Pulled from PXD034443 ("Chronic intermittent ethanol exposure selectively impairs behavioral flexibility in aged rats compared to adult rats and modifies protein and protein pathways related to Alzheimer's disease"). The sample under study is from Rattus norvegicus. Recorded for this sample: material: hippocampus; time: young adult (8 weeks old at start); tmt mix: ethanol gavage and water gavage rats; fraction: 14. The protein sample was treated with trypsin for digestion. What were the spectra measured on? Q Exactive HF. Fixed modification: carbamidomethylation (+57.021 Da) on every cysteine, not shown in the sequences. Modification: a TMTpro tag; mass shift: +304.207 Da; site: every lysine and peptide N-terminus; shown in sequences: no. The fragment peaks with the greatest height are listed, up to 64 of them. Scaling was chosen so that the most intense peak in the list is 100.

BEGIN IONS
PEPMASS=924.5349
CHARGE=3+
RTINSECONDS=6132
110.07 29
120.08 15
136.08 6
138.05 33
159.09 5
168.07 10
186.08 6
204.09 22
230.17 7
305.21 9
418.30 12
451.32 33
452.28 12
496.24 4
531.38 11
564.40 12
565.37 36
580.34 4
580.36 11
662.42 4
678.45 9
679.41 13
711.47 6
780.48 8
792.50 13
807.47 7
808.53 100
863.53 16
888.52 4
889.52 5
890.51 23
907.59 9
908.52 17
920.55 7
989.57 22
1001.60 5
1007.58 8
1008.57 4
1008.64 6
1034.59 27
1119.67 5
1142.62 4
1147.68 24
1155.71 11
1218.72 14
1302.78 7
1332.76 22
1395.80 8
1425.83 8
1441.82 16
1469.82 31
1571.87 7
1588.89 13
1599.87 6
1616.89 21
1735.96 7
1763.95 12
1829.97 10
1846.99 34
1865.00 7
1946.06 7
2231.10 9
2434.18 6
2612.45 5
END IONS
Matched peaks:
- 110.07: Imm-H
- 120.08: Imm-F
- 305.21: tag ion
- 418.30: b1
- 451.32: y1
- 531.38: b2
- 564.40: y2
- 678.45: b3
- 711.47: y3
- 792.50: b4
- 808.53: y4
- 863.53: b5
- 907.59: y5
- 920.55: b6
- 1008.64: y6
- 1034.59: b7
- 1147.68: b8
- 1155.71: y7
- 1218.72: b9
- 1302.78: y8
- 1332.76: b10
- 1441.82: a11
- 1469.82: b11
- 1588.89: a12
- 1599.87: b12-NH3
- 1616.89: b12
- 1735.96: a13
- 1763.95: b13
- 1846.99: b14-H2O
- 1865.00: b14
- 1946.06: b15-H2O
Candidate peptides:
* LLFNAGNIANHFFTVPFLK, probability 99%
PTMs: only the fixed ones; Molecular formula: C122[13C]14H205N27[15N]4O30; Monoisotopic mass: 2770.5820 Da; Intensity explained: 62%; Residues the ladder does not order: none